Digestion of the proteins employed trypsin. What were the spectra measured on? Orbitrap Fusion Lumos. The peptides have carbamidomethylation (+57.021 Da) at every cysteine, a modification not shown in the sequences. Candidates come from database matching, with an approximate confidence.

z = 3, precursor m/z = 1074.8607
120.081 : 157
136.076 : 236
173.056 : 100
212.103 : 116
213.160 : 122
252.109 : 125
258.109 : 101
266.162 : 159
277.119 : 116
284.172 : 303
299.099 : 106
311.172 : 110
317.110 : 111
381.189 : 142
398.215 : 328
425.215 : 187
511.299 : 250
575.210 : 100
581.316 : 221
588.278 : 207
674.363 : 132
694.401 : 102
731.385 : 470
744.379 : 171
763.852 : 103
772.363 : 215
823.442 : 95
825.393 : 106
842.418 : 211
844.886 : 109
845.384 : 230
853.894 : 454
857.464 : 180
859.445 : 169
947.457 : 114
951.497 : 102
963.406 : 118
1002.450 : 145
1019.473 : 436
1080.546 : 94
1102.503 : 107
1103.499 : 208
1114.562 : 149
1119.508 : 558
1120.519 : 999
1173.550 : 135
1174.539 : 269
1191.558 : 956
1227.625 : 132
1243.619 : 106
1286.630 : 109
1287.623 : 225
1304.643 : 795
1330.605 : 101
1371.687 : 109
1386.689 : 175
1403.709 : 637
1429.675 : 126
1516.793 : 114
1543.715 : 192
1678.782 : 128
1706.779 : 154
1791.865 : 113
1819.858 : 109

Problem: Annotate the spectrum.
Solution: 1120.519 = y(9) | 1191.558 = y(10) | 1304.643 = y(11) | 1403.709 = y(12) | 1119.508 = b(10) | 731.385 = y(6) | 853.894 = b(15)++ | 1019.473 = y(8) | 398.215 = y(3) | 284.172 = y(2) | 1174.539 = y(10)-NH3 | 511.299 = y(4) | 136.076 = imm. Y | 845.384 = b(15)-NH3++ | 1287.623 = y(11)-NH3 | 772.363 = b(14)++ | 842.418 = y(7)-NH3 | 1103.499 = y(9)-NH3 | 588.278 = int. PNVNY | 1543.715 = b(14) | 425.215 = int. PNVN | 1386.689 = y(12)-NH3 | 859.445 = y(7) | 266.162 = y(2)-H2O | 120.081 = imm. F | 1706.779 = b(15) | 1002.450 = y(8)-NH3 | 381.189 = y(3)-NH3 | 1173.550 = y(10)-H2O | 674.363 = y(5) | 1678.782 = a(15) | 1429.675 = b(13) | 252.109 = int. NH | 213.160 = int. IV | 963.406 = b(9) | 277.119 = int. FE | 212.103 = int. PN | 1516.793 = y(13) | 1791.865 = a(16) | 317.110 = b(4) | 311.172 = int. PNV | 1286.630 = y(11)-H2O | 1819.858 = b(16) | 844.886 = b(15)-H2O++ | 1371.687 = y(23)-NH3++ | 1102.503 = y(9)-H2O | 299.099 = b(4)-H2O | 763.852 = b(14)-NH3++ | 258.109 = int. EQ | 1330.605 = b(12) | 575.210 = b(6)-H2O | 173.056 = b(2)

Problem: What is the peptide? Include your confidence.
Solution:
- GDGSFEQEIRPNVNYIVLATCQGYLNHK (confident, 99%)

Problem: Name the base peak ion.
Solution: The ion observed at m/z 1120.519 is y(9). It represents the last 9 residues (TCQGYLNHK), charge 1+.

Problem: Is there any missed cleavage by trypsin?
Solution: Count: 0.

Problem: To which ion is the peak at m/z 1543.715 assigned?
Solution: That's b(14) at m/z 1543.715, in other words the first 14 residues (GDGSFEQEIRPNVN), charge 1+.